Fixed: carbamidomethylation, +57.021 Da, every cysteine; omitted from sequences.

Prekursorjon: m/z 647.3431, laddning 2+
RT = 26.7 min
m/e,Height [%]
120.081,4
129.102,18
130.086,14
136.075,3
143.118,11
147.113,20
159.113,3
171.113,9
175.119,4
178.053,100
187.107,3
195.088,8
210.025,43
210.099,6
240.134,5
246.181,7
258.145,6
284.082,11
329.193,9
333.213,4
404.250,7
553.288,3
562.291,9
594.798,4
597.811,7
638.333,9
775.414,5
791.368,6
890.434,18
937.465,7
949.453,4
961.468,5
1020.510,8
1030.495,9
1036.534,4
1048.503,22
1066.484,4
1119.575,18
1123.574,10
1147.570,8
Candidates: {"VASVFRDDASVK": "confident"}
Calculated monoisotopic mass: 1292.6725 Da; Matched intensity: 56%; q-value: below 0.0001; Organism: Mus musculus; Residues the ladder does not order: F5-D7
Labelled peaks: 120.081 is F immonium, 129.102 is y1-H2O, 130.086 is y1-NH3, 143.118 is a2, 147.113 is y1, 159.113 is SV-CO internal, 171.113 is b2, 187.107 is SV internal, 240.134 is b3-H2O, 246.181 is y2, 258.145 is b3, 333.213 is y3, 404.250 is y4, 553.288 is y10-H2O²⁺, 562.291 is y10²⁺, 597.811 is y11²⁺, 638.333 is p-H2O²⁺, 775.414 is b7, 890.434 is b8, 937.465 is y8, 961.468 is b9, 1020.510 is a10, 1030.495 is b10-H2O, 1036.534 is y9, 1048.503 is b10, 1119.575 is a11, 1123.574 is y10, 1147.570 is b11

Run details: The sample was sourced from Mus musculus. Enzyme: trypsin. Spectra were acquired by HCD fragmentation; the instrument was Orbitrap Eclipse.